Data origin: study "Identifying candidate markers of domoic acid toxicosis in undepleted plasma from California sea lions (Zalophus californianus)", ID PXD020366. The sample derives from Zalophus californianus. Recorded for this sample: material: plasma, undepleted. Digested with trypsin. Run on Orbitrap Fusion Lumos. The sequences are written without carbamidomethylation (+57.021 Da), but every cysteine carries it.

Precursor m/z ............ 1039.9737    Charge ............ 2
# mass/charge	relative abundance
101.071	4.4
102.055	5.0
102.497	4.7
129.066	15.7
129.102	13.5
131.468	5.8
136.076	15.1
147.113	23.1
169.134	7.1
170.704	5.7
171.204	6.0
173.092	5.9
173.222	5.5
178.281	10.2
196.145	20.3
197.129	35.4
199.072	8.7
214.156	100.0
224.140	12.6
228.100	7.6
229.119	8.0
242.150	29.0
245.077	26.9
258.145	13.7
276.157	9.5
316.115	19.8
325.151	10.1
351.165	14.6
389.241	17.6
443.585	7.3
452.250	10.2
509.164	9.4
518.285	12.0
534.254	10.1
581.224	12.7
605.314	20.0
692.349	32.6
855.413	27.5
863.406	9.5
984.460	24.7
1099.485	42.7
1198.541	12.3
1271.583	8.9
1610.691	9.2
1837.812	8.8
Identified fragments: 147.11 y1+; 276.16 y2+; 389.24 y3+; 518.29 y4+; 605.31 y5+; 692.35 y6+; 855.41 y7+; 984.46 y8+; 1099.49 y9+; 1198.54 y10+; 129.10 y1-H2O+; 258.15 y2-H2O+; 1837.81 y16-NH3+; 863.41 b8-H2O+; 197.13 a2+; 229.12 int. ID; 245.08 int. DE; 101.07 immonium Q; 102.06 immonium E; 136.08 immonium Y
Peptide call: [Gln->pyro-Glu]-QIIDNENAVDEYSSELEK - 99%
Precursor mass error: +0.0 ppm; Share of listed intensity explained: 50%; Cleavages seen: 10 of 17; Taxon: Zalophus californianus; Measured neutral mass: 2077.933 Da